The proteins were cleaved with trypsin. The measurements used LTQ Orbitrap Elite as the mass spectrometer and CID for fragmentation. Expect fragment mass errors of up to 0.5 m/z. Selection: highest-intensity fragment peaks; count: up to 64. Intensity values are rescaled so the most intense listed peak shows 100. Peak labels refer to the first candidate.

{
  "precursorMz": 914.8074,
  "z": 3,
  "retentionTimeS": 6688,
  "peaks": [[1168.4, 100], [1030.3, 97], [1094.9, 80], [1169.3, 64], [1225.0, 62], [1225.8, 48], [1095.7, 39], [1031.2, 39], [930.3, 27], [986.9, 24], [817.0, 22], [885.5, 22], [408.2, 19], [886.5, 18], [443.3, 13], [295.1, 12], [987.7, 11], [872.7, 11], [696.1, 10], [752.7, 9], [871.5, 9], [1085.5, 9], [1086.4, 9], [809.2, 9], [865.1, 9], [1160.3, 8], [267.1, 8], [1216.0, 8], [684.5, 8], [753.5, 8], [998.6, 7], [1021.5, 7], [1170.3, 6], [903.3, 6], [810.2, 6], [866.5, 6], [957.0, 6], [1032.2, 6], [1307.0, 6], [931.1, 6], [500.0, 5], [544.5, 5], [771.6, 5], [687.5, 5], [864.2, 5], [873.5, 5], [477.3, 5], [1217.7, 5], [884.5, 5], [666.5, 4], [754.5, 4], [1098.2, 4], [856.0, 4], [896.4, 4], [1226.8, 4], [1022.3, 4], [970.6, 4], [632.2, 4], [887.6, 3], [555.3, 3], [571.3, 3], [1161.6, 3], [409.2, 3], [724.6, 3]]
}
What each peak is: 544.5 = y4; 885.5 = y7; 443.3 = y7^2+; 1161.6 = y9; 696.1 = y11^2+; 752.7 = y12^2+; 809.2 = y13^2+; 930.3 = y15^2+; 986.9 = y16^2+; 1030.3 = y17^2+; 1094.9 = y18^2+; 1168.4 = y19^2+; 1225.0 = y20^2+; 817.0 = y20^3+; 871.5 = y21^3+; 295.1 = b2; 408.2 = b3; 555.3 = b4; 684.5 = b5; 884.5 = b7; 1085.5 = y18-H2O^2+; 267.1 = a2; 872.7 = b14^2+ or y14^2+; 409.2 = b3 isotope
ID: MYLFESLNQLIQTYLPEDQIKR
Match probability: 99%
Theoretical neutral mass: 2741.4098 Da
Precursor mass error: -3.4 ppm
Cleavages seen: 13 of 21
Precursor neutral mass: 2741.400 Da